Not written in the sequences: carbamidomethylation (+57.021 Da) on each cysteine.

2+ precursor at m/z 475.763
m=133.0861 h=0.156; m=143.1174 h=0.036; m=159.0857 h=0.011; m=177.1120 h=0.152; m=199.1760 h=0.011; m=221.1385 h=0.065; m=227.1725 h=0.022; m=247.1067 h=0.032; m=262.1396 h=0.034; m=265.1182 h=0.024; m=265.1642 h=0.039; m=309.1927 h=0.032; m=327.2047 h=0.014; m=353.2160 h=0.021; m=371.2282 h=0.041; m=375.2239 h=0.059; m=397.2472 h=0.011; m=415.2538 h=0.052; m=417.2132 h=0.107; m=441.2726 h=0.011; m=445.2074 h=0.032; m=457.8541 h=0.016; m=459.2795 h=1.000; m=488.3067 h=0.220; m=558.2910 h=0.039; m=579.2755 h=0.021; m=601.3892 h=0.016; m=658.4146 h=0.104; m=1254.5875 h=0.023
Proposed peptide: EYGIIIDK (0.99)
Chemical formula: C44H71N9O14 | Residues whose order the peaks leave open: E1-Y2, D7-K8
What each peak is: 262.1396 (y2); 375.2239 (y3); 488.3067 (y4); 601.3892 (y5); 658.4146 (y6); 445.2074 (b4-H2O); 558.2910 (b5-H2O); 265.1182 (a2)

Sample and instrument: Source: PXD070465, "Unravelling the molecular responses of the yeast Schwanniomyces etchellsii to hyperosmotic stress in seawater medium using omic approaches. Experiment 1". The digest was prepared with trypsin. Instrument: TripleTOF 6600+.